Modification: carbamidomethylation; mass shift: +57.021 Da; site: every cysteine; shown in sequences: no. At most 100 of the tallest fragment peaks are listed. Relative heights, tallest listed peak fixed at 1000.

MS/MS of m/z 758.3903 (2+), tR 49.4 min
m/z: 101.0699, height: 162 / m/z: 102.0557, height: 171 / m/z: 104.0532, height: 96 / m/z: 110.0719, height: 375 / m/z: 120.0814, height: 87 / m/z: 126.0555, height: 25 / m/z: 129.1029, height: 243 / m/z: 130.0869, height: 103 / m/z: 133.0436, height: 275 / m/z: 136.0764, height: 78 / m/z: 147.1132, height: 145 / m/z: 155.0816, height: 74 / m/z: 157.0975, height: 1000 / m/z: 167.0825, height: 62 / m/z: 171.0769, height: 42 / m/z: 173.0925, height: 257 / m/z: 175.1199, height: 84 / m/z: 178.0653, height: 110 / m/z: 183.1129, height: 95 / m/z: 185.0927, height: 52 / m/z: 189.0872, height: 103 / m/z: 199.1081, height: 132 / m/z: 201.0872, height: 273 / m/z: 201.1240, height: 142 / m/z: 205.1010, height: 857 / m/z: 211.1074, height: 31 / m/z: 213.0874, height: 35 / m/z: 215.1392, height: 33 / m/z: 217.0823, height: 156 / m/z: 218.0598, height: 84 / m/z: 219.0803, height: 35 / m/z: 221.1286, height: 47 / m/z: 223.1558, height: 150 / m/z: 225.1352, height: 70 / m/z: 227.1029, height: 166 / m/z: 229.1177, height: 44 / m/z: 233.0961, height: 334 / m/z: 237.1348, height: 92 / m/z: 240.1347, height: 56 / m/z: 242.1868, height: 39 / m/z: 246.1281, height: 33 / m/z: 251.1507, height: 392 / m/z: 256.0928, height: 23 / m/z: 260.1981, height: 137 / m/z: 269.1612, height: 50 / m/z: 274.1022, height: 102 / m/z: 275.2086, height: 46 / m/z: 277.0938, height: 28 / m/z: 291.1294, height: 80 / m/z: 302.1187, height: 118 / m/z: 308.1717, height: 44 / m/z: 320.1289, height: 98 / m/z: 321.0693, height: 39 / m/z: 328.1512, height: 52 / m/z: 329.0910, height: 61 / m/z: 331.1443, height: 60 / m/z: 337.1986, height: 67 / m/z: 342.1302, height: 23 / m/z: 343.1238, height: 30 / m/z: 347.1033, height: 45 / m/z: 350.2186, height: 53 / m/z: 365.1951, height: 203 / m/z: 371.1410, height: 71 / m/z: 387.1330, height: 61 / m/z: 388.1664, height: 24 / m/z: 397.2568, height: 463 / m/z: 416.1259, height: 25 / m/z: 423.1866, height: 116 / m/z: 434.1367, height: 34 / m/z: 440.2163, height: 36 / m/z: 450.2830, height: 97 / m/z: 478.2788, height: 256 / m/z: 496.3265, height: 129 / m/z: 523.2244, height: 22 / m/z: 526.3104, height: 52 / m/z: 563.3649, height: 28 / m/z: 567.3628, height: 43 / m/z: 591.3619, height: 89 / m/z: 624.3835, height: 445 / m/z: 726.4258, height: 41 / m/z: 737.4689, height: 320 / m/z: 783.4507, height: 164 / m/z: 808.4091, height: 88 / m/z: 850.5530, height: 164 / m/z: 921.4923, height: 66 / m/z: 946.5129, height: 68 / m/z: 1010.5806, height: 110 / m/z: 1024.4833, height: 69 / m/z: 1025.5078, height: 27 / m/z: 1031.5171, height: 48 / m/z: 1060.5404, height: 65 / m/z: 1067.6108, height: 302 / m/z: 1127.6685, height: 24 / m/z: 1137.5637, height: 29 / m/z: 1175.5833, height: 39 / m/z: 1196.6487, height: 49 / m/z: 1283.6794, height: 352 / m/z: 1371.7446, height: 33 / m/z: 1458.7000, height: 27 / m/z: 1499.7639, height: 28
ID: TMSEGCLLGAVHLK [99%]
Modified residues: only the fixed ones; Intensity explained: 49%; Backbone bonds with an ion: 12 of 13; Source protein: Uncharacterized protein (TPHV1_370014, A0A0B7GUZ9); Location: 283-296; Observed mass: 1514.766 Da
Fragment assignments:
102.0557 → Imm-E
104.0532 → Imm-M
110.0719 → Imm-H
129.1029 → y1-H2O
130.0869 → y1-NH3
133.0436 → Imm-C(cam)
147.1132 → y1
205.1010 → a2
233.0961 → b2
242.1868 → y2-H2O
256.0928 → internal SEG-H2O
260.1981 → y2
274.1022 → internal SEG
302.1187 → b3-H2O
308.1717 → internal AVH
320.1289 → b3
329.0910 → internal EGC-H2O
331.1443 → internal GCL
347.1033 → internal EGC
350.2186 → internal VHL
365.1951 → internal GAVH
397.2568 → y3
434.1367 → internal SEGC
496.3265 → y4
567.3628 → y5
624.3835 → y6
737.4689 → y7
850.5530 → y8
1010.5806 → y9
1067.6108 → y10
1196.6487 → y11
1283.6794 → y12

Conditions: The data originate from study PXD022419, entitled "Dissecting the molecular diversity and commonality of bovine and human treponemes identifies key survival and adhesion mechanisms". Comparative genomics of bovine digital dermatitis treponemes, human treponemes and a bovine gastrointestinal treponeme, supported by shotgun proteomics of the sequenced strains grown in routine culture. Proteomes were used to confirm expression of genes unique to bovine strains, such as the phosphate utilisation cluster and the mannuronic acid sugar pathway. Experimental condition: material: cell pellet. The peptides result from digestion with trypsin. Instrument: Q Exactive.